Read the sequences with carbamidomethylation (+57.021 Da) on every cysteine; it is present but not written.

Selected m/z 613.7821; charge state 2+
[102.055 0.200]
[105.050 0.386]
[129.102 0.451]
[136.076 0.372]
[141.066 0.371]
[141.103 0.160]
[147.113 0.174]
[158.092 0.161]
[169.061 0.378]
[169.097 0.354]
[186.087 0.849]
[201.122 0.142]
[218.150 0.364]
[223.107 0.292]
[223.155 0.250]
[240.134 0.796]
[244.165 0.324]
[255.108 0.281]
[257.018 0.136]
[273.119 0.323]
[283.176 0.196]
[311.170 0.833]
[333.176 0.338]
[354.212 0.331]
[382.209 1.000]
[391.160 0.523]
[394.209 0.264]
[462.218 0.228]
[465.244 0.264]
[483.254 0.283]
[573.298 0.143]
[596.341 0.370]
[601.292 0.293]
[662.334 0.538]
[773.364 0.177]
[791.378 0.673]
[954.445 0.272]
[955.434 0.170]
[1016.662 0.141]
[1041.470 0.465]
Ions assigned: y1 147.113, y2 218.150, y3 333.176, y4 462.218, y6 662.334, y7 791.378, y8 954.445, y9 1041.470, b2 186.087, b3 273.119, y1-H2O 129.102, y2-NH3 201.122, y7-H2O 773.364, b2-NH3 169.061, b3-H2O 255.108, a2 158.092, immonium E 102.055, immonium Y 136.076
Likeliest peptide: ANSYESLEDAK, 99%
Modified residues: none | Chemical formula: C51H79N13O22 | Error: +2.8 ppm | Matched intensity: 45% | Source protein: Rhodanese domain-containing protein (LOC112282921, A0A7I4DPW0) | Location: 637-647 | Protein's organism: Physcomitrium patens | Measured neutral mass: 1225.550 Da | Residues the ladder does not order: A1-N2, S6-L7

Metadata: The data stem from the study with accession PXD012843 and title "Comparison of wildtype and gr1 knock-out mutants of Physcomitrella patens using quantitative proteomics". Sample origin: Physcomitrium patens. Proteolytic enzyme: trypsin. Fragment spectra were generated by HCD and measured on Q Exactive.